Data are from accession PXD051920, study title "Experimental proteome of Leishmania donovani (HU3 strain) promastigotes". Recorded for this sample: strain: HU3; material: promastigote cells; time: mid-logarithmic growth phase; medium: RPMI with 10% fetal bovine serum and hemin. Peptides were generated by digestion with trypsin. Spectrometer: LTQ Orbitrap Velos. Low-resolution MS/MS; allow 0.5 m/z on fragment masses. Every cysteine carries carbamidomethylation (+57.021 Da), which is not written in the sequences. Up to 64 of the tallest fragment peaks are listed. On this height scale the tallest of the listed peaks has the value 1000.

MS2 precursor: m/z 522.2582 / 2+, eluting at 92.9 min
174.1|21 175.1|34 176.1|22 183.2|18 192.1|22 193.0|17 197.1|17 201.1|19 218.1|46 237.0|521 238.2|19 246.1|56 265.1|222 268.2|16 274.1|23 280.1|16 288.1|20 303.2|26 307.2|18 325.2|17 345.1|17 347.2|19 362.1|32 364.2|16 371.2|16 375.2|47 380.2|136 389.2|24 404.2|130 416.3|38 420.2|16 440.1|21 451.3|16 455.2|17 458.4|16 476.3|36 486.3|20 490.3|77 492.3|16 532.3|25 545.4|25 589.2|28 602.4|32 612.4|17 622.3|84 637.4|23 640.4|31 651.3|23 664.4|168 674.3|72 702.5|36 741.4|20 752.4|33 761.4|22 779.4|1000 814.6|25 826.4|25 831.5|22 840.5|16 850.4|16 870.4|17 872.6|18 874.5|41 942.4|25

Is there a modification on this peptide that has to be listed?
Nope.

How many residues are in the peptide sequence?
9 residues in total.

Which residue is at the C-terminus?
K = lysine.

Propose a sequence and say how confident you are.
  TYDFIGEAK (0.99)

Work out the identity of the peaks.
218.1 y2, 237.0 a2, 265.1 b2, 347.2 y3, 362.1 b3-H2O, 380.2 b3, 404.2 y4, 622.3 b5-H2O, 640.4 b5, 664.4 y6, 761.4 y7-H2O, 779.4 y7, 826.4 b7, 942.4 y8

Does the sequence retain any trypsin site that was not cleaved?
No site was missed.

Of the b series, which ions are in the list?
b2, b3, b5 and b7.

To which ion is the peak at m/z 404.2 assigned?
At m/z 404.2 the ion is y4, which denotes the last 4 residues (GEAK), charge 1+.